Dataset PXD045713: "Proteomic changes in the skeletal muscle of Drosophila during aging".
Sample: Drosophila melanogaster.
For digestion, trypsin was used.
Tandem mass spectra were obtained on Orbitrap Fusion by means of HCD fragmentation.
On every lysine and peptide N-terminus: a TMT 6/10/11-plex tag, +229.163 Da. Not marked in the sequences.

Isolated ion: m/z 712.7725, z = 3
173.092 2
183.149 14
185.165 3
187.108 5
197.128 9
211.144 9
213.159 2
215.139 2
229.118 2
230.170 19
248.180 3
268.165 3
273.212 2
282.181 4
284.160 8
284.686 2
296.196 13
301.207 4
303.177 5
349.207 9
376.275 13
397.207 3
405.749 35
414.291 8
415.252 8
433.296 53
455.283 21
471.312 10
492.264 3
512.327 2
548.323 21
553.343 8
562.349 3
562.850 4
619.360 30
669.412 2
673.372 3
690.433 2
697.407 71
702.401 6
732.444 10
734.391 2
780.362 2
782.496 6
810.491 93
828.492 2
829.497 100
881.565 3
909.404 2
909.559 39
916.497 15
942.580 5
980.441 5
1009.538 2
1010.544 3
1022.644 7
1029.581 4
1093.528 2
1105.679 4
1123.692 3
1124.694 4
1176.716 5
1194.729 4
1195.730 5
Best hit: ALGPELVLTAIPLADGK, 0.99
PTMs: only the fixed ones | Molecular formula: C93[13C]8H172N20[15N]2O27 | Theoretical neutral mass: 2135.2971 Da | Backbone bonds with an ion: 15 of 16 | Neutral mass: 2135.296 Da
Explained peaks:
- 829.50: y6
- 810.49: b6
- 697.41: b5
- 433.30: y2
- 909.56: b7
- 619.36: y4
- 455.28: int(ELVL)
- 548.32: y3
- 230.17: cleaved tag
- 183.15: int(IP-CO)
- 376.28: y1
- 732.44: y5
- 471.31: b3
- 211.14: int(IP)
- 197.13: int(LT-H2O)
- 414.29: b2
- 415.25: y6++
- 1022.64: b8
- 782.50: a6
- 942.58: y7
- 1176.72: b10-H2O
- 1195.73: b10 isotope
- 1105.68: b9-H2O
- 301.21: b1
- 1194.73: b10
- 1124.69: b9 isotope
- 282.18: int(AIP)
- 1123.69: b9
- 268.17: int(LGP)
- 397.21: int(LGPE)
- 185.17: int(LV-CO)
- 881.57: a7
- 669.41: a5
- 213.16: int(LV)
- 273.21: a1
- 173.09: int(TA)
- 215.14: int(LT)